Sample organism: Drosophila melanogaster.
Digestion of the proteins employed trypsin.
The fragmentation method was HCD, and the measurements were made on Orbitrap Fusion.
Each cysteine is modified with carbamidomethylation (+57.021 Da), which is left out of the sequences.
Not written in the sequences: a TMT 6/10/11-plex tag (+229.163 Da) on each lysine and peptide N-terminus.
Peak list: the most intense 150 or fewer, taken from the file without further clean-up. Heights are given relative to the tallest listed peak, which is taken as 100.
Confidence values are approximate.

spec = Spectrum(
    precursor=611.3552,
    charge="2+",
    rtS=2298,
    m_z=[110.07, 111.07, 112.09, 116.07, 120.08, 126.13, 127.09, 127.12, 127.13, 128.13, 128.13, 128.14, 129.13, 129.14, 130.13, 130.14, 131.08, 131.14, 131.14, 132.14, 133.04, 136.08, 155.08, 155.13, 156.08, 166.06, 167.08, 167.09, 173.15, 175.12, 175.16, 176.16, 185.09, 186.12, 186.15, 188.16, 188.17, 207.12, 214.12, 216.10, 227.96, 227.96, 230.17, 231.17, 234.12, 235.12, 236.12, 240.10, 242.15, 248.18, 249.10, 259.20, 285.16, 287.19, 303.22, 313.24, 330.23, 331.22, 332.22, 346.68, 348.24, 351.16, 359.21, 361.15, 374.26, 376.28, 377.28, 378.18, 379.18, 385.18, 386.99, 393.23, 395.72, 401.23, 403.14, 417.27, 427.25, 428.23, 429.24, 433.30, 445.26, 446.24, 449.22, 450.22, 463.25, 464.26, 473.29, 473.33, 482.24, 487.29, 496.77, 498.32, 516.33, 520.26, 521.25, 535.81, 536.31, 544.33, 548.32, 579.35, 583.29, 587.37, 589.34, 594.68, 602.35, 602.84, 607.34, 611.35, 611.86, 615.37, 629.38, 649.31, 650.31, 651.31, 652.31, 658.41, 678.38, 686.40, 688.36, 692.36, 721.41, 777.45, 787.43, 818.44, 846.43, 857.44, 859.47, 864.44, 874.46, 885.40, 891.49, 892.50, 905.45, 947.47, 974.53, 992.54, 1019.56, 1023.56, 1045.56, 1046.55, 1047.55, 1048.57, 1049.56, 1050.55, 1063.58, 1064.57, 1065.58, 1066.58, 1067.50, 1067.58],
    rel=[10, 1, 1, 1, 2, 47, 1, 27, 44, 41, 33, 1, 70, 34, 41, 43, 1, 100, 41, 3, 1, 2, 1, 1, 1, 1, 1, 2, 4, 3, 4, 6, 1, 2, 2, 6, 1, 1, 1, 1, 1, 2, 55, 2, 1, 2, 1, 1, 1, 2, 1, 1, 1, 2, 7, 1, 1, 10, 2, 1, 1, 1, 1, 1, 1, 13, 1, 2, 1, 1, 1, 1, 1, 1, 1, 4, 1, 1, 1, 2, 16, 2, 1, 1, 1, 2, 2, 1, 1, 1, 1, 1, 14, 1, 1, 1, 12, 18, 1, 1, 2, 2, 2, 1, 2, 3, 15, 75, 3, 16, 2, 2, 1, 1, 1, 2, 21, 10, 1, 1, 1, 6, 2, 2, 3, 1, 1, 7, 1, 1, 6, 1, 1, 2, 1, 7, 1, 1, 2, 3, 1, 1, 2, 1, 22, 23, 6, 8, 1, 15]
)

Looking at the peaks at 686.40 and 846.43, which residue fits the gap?
Observed difference: 160.03. Matching residue: cysteine (C) with carbamidomethylation. Residue mass: 160.03.

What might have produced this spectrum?
#1 TNVAACK: firm

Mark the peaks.
m/z 126.13: reporter
m/z 127.12: reporter
m/z 127.13: reporter
m/z 128.13: reporter
m/z 128.13: reporter
m/z 128.14: reporter
m/z 129.13: reporter
m/z 129.14: reporter
m/z 130.13: reporter
m/z 130.14: reporter
m/z 131.14: reporter
m/z 131.14: reporter
m/z 132.14: reporter iso1
m/z 133.04: C(cam) immonium
m/z 186.12: internal-NV-CO
m/z 214.12: internal-NV
m/z 230.17: intact tag
m/z 231.17: intact tag iso1
m/z 242.15: internal-VAA
m/z 285.16: internal-NVA
m/z 303.22: a1+
m/z 331.22: b1+
m/z 332.22: b1+ iso1
m/z 376.28: y1+
m/z 377.28: y1+ iso1
m/z 417.27: a2+
m/z 427.25: b2-H2O+
m/z 428.23: b2-NH3+
m/z 445.26: b2+
m/z 446.24: y6++
m/z 516.33: a3+
m/z 536.31: y2+
m/z 544.33: b3+
m/z 587.37: a4+
m/z 602.35: precursor-H2O++
m/z 602.84: precursor-NH3++
m/z 607.34: y3+
m/z 611.35: precursor++
m/z 611.86: precursor++ iso1
m/z 615.37: b4+
m/z 658.41: a5+
m/z 678.38: y4+
m/z 686.40: b5+
m/z 777.45: y5+
m/z 818.44: a6+
m/z 846.43: b6+
m/z 874.46: y6-NH3+
m/z 891.49: y6+
m/z 892.50: y6+ iso1

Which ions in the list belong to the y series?
y1, y2, y3, y4, y5 and y6.